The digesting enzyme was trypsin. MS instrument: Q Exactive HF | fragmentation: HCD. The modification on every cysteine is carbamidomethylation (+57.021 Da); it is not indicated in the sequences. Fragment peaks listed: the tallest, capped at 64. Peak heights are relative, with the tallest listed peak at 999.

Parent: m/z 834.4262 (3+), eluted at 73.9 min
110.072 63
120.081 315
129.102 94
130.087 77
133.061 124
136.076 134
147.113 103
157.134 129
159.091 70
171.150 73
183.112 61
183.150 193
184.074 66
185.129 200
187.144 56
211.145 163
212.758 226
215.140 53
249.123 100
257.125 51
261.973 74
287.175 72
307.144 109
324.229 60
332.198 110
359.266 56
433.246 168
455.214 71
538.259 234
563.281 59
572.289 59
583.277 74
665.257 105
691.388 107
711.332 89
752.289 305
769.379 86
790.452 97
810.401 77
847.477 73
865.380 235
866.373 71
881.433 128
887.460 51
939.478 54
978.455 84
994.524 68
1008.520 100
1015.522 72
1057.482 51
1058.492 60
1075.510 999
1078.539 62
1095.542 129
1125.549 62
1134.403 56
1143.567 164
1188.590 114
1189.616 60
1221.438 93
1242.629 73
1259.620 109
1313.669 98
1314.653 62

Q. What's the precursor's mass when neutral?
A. 2500.257 Da, which is the difference m/z − 1.00728 multiplied by 3.

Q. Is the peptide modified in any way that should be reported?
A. No, there is none to report.

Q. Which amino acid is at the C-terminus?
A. Lysine, symbol K.

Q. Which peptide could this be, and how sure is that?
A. {"ALFTPDELQQVALPLLSNEDCK": "99%"}

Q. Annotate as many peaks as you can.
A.
ion	m/z
y1	147.113
y2	307.144
y5	665.257
y6	752.289
y7	865.380
y8	978.455
y9	1075.510
y9 2+	538.259
y10	1188.590
y11	1259.620
b2	185.129
b3	332.198
b4	433.246
b8	887.460
b9	1015.522
b10	1143.567
b11	1242.629
b12	1313.669
y1-H2O	129.102
y1-NH3	130.087
y9-H2O	1057.482
y9-NH3	1058.492
b10-H2O	1125.549
a2	157.134
internal LP-CO	183.150
internal LP	211.145
internal FT	249.123
internal QQ	257.125
internal LPL	324.229
internal PDEL	455.214
internal PDELQ	583.277
internal PDELQQ	711.332
imm. F	120.081

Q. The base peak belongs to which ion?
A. m/z 1075.510 represents y9, namely the last 9 residues (PLLSNEDCK), charge 1+.

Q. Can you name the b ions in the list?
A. b2, b3, b4, b8, b9, b10, b11 and b12.

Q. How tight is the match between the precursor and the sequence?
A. Theoretical m/z = 834.4246, thus error = +1.9 ppm.

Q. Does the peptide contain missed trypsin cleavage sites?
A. There are none.